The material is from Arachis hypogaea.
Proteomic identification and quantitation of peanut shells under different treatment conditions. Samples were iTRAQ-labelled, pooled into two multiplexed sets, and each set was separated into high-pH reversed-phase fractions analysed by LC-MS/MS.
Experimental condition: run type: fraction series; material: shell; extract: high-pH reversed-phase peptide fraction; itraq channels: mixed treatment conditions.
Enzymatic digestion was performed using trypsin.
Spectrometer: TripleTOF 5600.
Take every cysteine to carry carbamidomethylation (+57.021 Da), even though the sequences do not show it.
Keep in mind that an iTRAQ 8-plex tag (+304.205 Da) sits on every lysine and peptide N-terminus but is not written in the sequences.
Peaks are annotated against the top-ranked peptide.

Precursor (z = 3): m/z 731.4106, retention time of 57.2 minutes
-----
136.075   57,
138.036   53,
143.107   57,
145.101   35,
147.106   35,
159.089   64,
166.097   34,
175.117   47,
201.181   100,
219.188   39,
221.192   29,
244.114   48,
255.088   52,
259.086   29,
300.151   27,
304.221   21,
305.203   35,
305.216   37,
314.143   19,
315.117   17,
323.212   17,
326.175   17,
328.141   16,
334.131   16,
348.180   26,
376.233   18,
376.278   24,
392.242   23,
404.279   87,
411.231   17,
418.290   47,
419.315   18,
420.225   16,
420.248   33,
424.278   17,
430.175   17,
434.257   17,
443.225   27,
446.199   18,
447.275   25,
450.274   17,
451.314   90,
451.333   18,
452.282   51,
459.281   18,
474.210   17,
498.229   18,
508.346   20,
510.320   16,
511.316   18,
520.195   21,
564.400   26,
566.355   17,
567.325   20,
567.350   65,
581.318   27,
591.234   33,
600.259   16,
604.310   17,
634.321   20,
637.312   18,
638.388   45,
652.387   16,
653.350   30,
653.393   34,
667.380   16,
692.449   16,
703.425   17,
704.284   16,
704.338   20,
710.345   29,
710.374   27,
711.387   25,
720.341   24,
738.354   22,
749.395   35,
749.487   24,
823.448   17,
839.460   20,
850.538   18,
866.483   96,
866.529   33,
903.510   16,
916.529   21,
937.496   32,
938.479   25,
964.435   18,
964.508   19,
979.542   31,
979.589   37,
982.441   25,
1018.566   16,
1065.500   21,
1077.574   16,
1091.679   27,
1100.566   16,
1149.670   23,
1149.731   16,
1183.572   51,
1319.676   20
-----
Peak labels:
136.08  imm. Y
159.09  imm. W
404.28  b1+
411.23  y4-H2O++
420.23  y4++
451.31  y1+
566.36  y2+
567.35  b2+
638.39  b3+
839.46  y4+
866.48  b5+
979.59  b6+
1100.57  y7+
1149.67  b8+
Candidate: VYALDLLGFGWSDK
Estimated confidence: firm, 99%
PTMs: only the fixed ones
Elemental formula: C90[13C]14H158N22[15N]2O27
Matched intensity: 22%
Cleavages seen: 10 of 13
Neutral mass: 2191.210 Da